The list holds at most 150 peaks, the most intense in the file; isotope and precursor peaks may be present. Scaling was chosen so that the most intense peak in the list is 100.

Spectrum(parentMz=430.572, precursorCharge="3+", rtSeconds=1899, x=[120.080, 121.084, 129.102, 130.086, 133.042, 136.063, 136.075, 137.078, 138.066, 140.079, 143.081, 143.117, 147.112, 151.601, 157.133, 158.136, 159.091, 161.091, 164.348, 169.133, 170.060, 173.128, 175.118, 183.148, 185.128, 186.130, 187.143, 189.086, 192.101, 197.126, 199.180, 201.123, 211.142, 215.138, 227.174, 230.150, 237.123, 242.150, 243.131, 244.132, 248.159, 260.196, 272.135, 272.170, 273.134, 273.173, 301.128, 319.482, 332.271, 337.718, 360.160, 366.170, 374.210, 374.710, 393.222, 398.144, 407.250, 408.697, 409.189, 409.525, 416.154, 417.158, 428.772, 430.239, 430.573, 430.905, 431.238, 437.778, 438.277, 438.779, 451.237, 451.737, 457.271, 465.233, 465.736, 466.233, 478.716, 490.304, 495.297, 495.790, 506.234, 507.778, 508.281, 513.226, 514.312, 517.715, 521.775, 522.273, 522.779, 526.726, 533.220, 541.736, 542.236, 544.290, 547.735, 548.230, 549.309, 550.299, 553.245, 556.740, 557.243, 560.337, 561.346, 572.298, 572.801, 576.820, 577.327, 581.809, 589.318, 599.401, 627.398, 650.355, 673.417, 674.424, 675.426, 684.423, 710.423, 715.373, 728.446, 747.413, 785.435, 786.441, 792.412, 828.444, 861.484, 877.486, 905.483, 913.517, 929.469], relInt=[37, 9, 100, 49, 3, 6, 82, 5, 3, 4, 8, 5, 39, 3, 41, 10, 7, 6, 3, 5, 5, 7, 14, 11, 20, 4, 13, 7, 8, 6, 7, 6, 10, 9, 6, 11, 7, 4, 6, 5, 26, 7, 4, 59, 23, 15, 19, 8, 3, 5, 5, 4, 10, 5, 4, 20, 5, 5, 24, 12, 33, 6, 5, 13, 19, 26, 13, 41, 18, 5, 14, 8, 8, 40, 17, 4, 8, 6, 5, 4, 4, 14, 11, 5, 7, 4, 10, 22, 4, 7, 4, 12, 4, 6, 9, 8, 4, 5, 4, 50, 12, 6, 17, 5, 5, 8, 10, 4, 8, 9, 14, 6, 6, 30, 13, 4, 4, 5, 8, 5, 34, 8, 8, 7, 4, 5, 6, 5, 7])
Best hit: HYDFRPLITK 0.99
Molecular formula: C61H92N16O15
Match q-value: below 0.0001
Protein: DH domain-containing protein (rhgf-3, A0A0K3AQN0)
Residues: 990-999
Species: Caenorhabditis elegans
Precursor neutral mass: 1288.694 Da
Stretches of unproven order: F4-L7
Labelled peaks: 147.112 (y1), 248.159 (y2), 437.778 (y7(2+)), 576.820 (y9(2+)), 301.128 (b2), 416.154 (b3), 465.233 (b7(2+)), 521.775 (b8(2+)), 572.298 (b9(2+)), 129.102 (y1-18), 130.086 (y1-17), 230.150 (y2-18), 428.772 (y7-18(2+)), 398.144 (b3-18), 273.134 (a2), 430.573 (p(3+)), 514.312 (FRPL internal), 120.080 (immonium F), 136.075 (immonium Y), 121.084 (immonium F iso1), 137.078 (immonium Y iso1), 417.158 (b3 iso1), 430.905 (p(3+) iso1), 431.238 (p(3+) iso2), 438.277 (y7(2+) iso1), 438.779 (y7(2+) iso2), 465.736 (b7(2+) iso1), 466.233 (b7(2+) iso2), 572.801 (b9(2+) iso1), 577.327 (y9(2+) iso1)

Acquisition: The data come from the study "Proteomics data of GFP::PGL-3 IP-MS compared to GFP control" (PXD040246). The sample was obtained from Caenorhabditis elegans. Peptides were generated by digestion with trypsin. The peptide ions were fragmented by HCD; the mass spectrometer was Orbitrap Exploris 480.